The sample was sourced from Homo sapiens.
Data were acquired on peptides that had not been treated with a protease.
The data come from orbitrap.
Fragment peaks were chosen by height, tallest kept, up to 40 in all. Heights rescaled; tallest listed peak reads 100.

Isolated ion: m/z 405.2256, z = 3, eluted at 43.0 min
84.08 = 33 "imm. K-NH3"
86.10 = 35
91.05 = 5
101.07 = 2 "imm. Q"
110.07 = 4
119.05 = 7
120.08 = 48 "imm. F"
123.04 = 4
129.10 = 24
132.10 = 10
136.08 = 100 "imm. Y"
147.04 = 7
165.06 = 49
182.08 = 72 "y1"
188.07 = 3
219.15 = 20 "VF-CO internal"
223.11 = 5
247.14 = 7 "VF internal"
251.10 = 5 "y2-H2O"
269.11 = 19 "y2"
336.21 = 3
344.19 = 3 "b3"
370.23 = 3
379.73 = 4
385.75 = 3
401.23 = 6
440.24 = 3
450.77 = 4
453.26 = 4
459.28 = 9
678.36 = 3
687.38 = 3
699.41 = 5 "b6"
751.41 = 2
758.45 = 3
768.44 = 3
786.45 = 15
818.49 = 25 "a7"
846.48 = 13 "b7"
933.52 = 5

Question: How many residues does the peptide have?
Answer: Length: 10 residues.

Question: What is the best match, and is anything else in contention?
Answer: KTNKQVFVSY
P(correct): 0.99
Other possibilities: none